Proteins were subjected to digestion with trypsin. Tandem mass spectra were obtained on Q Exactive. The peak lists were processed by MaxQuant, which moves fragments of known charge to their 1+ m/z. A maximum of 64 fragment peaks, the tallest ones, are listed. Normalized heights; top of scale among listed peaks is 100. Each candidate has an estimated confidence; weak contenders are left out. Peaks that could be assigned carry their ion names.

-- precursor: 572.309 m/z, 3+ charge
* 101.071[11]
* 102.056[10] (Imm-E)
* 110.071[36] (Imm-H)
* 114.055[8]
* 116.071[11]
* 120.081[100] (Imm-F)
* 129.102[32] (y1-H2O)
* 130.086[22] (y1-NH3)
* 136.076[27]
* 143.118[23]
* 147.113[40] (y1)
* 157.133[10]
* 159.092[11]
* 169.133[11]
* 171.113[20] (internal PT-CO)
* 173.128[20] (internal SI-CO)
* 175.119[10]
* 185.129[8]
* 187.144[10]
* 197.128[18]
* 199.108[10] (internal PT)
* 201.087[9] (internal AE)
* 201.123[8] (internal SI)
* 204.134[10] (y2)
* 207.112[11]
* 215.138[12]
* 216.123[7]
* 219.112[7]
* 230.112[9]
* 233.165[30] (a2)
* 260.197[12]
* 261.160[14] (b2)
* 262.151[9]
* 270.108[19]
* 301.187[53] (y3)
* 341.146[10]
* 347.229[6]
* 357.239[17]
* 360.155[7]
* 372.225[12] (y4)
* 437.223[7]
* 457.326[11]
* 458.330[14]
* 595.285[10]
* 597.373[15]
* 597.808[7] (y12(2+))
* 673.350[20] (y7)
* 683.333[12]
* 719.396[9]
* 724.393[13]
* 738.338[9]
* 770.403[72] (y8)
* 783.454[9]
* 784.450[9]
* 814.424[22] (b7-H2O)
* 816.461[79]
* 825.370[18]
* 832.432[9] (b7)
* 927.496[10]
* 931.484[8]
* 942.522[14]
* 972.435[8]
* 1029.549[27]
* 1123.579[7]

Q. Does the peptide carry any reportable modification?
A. None.

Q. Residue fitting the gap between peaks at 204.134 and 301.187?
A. The difference is 97.053, which corresponds to proline (P), residue mass 97.053.

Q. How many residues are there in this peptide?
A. It has 16 residues.

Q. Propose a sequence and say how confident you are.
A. LFIFHSSIPTAEAPGK
Conf.: 99%
Also possible: none